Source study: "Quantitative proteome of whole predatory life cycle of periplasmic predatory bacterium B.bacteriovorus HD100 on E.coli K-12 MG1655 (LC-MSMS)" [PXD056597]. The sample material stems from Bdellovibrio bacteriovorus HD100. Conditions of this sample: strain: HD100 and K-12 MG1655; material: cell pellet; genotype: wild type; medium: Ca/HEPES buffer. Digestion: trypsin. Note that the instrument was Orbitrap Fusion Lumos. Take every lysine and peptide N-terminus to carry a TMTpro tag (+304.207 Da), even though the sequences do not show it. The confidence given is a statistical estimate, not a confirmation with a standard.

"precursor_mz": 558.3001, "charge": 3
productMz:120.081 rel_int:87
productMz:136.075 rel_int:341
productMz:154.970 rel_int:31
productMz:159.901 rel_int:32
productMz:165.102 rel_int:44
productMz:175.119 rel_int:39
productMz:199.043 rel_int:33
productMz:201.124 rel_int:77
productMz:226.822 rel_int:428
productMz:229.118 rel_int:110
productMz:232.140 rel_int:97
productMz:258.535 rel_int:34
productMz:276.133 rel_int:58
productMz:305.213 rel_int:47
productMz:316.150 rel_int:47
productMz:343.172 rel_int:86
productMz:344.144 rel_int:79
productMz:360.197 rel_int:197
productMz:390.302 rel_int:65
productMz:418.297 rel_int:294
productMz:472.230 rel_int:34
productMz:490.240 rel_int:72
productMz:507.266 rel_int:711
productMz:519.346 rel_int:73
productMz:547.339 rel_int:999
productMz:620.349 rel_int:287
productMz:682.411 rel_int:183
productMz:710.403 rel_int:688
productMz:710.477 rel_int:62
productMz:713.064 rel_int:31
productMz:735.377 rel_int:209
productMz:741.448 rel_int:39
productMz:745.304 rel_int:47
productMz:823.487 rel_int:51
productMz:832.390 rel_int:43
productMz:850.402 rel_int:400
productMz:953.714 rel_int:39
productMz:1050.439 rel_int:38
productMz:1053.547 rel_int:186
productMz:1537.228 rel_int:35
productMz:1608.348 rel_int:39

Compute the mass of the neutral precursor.
(m/z − 1.00728) × 3 = 1671.878 Da.

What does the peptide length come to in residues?
Length: 11 residues.

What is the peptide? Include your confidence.
LEYLDDIFQGR - 99%

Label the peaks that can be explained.
120.081 -> immonium F; 136.075 -> immonium Y; 175.119 -> y1; 201.124 -> int LD-CO; 229.118 -> int LD; 232.140 -> y2; 276.133 -> int FQ; 305.213 -> cleaved tag; 343.172 -> y3-NH3; 344.144 -> int LDD; 360.197 -> y3; 390.302 -> a1; 418.297 -> b1; 490.240 -> y4-NH3; 507.266 -> y4; 519.346 -> a2; 547.339 -> b2; 620.349 -> y5; 682.411 -> a3; 710.403 -> b3; 735.377 -> y6; 823.487 -> b4; 832.390 -> y7-H2O; 850.402 -> y7; 1053.547 -> b6

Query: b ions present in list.
b1, b2, b3, b4 and b6.